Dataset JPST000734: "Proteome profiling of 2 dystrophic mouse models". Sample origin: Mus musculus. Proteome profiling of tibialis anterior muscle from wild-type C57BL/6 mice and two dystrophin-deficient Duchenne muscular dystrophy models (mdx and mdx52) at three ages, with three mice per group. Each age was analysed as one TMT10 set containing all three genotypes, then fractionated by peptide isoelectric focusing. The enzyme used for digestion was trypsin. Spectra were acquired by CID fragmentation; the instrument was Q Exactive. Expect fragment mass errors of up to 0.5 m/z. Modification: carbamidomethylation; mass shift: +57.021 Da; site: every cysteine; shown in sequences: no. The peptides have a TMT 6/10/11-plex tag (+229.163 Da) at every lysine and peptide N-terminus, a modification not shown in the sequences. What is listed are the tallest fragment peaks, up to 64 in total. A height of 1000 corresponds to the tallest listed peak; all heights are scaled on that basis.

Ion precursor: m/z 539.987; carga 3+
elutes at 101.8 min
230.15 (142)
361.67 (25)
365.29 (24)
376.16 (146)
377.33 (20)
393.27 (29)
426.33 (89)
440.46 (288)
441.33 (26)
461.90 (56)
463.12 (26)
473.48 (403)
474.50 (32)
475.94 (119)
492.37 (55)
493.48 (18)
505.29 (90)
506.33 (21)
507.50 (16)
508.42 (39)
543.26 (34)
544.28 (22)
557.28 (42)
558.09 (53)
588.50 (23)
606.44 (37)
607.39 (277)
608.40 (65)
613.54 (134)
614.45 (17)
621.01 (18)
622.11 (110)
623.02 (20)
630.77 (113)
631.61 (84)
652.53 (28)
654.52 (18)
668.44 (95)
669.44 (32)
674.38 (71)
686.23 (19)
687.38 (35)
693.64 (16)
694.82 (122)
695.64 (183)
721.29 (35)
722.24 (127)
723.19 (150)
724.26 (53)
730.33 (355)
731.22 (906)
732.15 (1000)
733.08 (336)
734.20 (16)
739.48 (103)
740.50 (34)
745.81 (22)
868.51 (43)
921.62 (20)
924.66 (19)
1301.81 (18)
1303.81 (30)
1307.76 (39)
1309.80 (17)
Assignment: YKEAYEK
P(correct): 99%
Modifications: only the fixed ones; Elemental formula: C67[13C]12H123N12[15N]3O20; Share of listed intensity explained: 20%; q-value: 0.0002; From protein: Nebulin (Neb, A0A571BF58); Species: Mus musculus; Measured neutral mass: 1616.939 Da
Peak labels: 365.29 = a1, 376.16 = y1, 377.33 = y1+i, 393.27 = b1, 440.46 = b3^2, 475.94 = b4^2, 505.29 = y2, 506.33 = y2+i, 557.28 = b5^2, 613.54 = y6^2, 622.11 = b6^2, 668.44 = y3, 669.44 = y3+i, 739.48 = y4, 740.50 = y4+i, 868.51 = y5